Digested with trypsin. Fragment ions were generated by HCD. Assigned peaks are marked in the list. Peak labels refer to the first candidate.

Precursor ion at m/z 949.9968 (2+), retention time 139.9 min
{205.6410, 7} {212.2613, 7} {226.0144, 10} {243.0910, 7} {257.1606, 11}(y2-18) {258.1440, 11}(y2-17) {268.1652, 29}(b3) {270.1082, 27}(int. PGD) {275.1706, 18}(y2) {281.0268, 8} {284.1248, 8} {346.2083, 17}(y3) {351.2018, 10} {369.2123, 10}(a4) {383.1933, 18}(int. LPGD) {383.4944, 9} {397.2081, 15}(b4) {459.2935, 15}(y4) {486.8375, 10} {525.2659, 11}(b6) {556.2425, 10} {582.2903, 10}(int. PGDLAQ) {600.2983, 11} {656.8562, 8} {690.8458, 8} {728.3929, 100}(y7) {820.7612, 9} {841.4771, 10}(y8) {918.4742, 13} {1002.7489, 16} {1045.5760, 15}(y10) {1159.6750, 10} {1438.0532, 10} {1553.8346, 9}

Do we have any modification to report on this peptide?
None to report.

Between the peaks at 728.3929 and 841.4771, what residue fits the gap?
Gap: 113.0842 | Match: leucine or isoleucine (L/I) | Residue mass: 113.0841

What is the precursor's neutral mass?
The expression (m/z − 1.00728) × 2 evaluates to 1897.979 Da.

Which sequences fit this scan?
PAVEAGESLGFLPGDLAQK
Assignment confidence: confident, 99%
Also possible: -

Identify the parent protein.
PhoH-like protein (CT1259, Q8KCZ8), residues 165 to 183.

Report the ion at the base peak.
Ion y7 is the peak at m/z 728.3929: the last 7 residues (PGDLAQK), charge 1+.

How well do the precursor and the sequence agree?
The calculated value is m/z 949.9965, and the resulting error is +0.3 ppm.

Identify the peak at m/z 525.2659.
Peak at m/z 525.2659, assigned b6: the first 6 residues (PAVEAG), charge 1+.